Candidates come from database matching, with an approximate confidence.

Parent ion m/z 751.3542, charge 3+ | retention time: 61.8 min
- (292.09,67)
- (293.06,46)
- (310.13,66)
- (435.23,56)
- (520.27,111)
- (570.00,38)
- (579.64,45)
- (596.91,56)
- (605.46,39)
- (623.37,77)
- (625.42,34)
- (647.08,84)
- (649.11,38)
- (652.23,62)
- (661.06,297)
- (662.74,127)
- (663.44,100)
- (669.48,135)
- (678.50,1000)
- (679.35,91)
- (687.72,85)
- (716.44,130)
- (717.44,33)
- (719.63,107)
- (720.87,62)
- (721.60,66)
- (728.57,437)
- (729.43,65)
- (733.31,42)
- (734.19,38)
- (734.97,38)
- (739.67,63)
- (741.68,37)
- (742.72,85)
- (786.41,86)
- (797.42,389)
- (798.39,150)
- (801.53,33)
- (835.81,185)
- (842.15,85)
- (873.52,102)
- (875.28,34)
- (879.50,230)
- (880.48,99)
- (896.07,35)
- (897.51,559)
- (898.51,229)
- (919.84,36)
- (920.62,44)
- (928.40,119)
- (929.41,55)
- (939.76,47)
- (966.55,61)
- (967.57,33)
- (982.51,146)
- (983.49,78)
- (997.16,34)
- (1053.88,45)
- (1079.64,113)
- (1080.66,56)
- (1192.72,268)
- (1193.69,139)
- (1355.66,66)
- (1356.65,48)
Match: GSIQNHFIPSGWMGDYSDLK - 99%
PTMs: none | Formula: C101H146N26O31S | Calculated mass: 2251.0368 Da | Precursor error: +1.8 ppm | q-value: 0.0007 | Order not fixed by the main ion series: G1-I8, P9-G11, G14-D15, S17-D18, L19-K20
Explained peaks:
y12²⁺ 678.50
b8 897.51
b13²⁺ 728.57
y7 797.42
b8-H2O 879.50
b8 isotope 898.51
y7 isotope 798.39
y12-H2O²⁺ 669.48
b12²⁺ 662.74
y8 928.40
b13-H2O²⁺ 719.63
y12 1355.66
y8 isotope 929.41
y12 isotope 1356.65
b11²⁺ 570.00
b16²⁺ 896.07
y5 625.42
b18²⁺ 997.16

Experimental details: Recorded for this sample: run type: fraction series; organism: Methanosaeta and Candidatus Velamenicoccus archaeovorus (enrichment culture); material: cells; medium: methanogenic medium with limonene as carbon source; fraction: gel slice 10. Proteins were digested with trypsin. MS2 spectra: CID, acquired on LTQ Orbitrap Velos. Fragment masses are of low resolution, good to about 0.5 m/z.